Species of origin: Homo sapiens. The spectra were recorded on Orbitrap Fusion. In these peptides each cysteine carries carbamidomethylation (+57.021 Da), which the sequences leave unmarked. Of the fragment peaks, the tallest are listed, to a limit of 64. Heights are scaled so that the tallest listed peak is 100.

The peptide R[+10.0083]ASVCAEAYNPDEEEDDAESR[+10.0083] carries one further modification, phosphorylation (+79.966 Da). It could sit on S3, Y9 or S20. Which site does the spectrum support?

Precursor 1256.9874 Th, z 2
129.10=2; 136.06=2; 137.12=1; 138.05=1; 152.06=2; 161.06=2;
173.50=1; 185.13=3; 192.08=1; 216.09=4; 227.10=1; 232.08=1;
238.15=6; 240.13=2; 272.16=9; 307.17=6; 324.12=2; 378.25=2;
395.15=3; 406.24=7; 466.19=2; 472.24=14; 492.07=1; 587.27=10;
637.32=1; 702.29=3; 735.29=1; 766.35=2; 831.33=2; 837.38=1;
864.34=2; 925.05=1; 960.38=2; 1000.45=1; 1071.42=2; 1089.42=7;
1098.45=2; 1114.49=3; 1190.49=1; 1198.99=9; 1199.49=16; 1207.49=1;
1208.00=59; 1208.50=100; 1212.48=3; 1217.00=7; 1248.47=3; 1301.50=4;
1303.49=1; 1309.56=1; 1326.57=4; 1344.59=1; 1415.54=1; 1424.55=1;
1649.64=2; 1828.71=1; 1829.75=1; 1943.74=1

The location is S3: R[+10.0083]AS[+79.9663]VCAEAYNPDEEEDDAESR[+10.0083]. Compatible with b6 at 735.29, b7 at 864.34 and y14 at 1649.64: S3. Not compatible: Y9. With the modification on S3 there is a fit to y2 at 272.16, y4 at 472.24 and y5 at 587.27; with it on S20 there is not.

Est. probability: 99%
Identified fragments: 185.13 [y1], 238.15 [b2], 272.16 [y2], 307.17 [b3-98], 406.24 [b4-98], 472.24 [y4], 587.27 [y5], 637.32 [b6-98], 702.29 [y6], 735.29 [b6], 766.35 [b7-98], 831.33 [y7], 837.38 [b8-98], 864.34 [b7], 960.38 [y8], 1000.45 [b9-98], 1071.42 [y9-18], 1089.42 [y9], 1098.45 [b9], 1114.49 [b10-98], 1208.00 [precursor-98^2+], 1208.50 [precursor-98^2+ iso1], 1212.48 [b10], 1248.47 [precursor-17^2+], 1301.50 [y11], 1326.57 [b12-98], 1415.54 [y12], 1424.55 [b12], 1649.64 [y14], 1828.71 [b16-98], 1943.74 [b17-98]